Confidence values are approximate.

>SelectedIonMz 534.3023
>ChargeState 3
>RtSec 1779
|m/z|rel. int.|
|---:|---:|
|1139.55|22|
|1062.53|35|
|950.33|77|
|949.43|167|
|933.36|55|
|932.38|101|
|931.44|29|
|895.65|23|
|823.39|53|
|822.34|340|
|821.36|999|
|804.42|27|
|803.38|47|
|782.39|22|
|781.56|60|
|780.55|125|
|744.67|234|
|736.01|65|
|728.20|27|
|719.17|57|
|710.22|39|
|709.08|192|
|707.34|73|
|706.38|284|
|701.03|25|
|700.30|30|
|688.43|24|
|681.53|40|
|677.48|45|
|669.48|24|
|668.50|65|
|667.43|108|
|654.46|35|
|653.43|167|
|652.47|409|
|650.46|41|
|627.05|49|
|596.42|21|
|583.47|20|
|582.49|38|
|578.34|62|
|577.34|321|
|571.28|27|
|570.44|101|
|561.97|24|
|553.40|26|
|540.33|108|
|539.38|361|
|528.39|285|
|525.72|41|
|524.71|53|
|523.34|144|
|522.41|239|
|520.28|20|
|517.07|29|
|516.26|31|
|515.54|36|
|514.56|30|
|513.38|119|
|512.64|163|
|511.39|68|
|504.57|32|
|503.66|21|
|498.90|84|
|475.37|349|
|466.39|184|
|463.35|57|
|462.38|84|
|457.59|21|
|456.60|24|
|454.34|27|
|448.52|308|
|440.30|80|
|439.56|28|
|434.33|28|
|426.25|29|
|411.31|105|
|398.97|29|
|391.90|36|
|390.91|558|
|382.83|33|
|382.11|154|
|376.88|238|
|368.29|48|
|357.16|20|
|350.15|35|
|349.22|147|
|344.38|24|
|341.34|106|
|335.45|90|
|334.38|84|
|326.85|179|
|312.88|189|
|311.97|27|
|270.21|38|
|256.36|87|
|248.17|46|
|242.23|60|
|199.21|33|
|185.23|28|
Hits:
1) IARVVLQDEDITTK, 0.99
Bond coverage: 12 of 13 | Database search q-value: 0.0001 | Observed mass: 1599.885 Da | Order taken from the database: T13-K14
Fragment matches: b2 (185.23); y2 (248.17); b6^2 (326.85); b3 (341.34); y3 (349.22); y3+i (350.15); b7^2 (390.91); y7^2 (411.31); b4 (440.30); b8^2 (448.52); y4 (462.38); y8-H2O^2 (466.39); y8^2 (475.37); b9^2 (512.64); b5-NH3 (522.41); precursor-H2O^3 (528.39); b5 (539.38); b5+i (540.33); b10^2 (570.44); y5 (577.34); y5+i (578.34); b6 (652.47); b6+i (653.43); b12^2 (677.48); y6 (706.38); y6+i (707.34); y12^2 (709.08); y13^2 (744.67); b7 (780.55); b7+i (781.56); y7 (821.36); y7+i (822.34); b8 (895.65); y8 (949.43); y8+i (950.33); y9 (1062.53); b10 (1139.55)

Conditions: Experimental condition: run type: standard; material: synthetic tryptic peptide pool. Instrument: Orbitrap Fusion ETD (fragmentation by CID). Fragment m/z values are accurate only to about 0.5. No biological sample was used; the peptides were synthesised.